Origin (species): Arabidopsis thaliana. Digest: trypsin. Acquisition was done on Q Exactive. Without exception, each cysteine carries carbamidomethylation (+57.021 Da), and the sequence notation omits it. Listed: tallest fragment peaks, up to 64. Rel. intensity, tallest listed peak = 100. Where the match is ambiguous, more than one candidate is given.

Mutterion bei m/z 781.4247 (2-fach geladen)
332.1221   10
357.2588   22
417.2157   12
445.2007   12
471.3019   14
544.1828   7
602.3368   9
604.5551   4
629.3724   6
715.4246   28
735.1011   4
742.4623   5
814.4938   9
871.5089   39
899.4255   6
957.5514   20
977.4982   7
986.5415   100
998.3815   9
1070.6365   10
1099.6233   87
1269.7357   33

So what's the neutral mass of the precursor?
Multiplying (m/z − 1.00728) by 2 gives a neutral mass of 1560.835 Da.

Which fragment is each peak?
471.3019 [y4], 602.3368 [y5], 715.4246 [y6], 814.4938 [y7], 871.5089 [y8], 986.5415 [y9], 1099.6233 [y10], 1269.7357 [y12], 332.1221 [b3-18]

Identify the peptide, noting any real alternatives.
EYGLIDGVIMNPLK
How sure: 0.99
Alternative assignments: -

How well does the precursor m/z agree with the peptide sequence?
Compared with the calculated m/z (781.4184), the error amounts to +8.1 ppm.

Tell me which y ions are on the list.
y4, y5, y6, y7, y8, y9, y10 and y12.

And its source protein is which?
ATP-dependent Clp protease proteolytic subunit 5, chloroplastic (CLPP5, Q9S834), residues 277 to 290 (other genes whose proteins hold it: 1).

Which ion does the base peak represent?
You are looking at y9 at m/z 986.5415, which corresponds to the last 9 residues (DGVIMNPLK), charge 1+.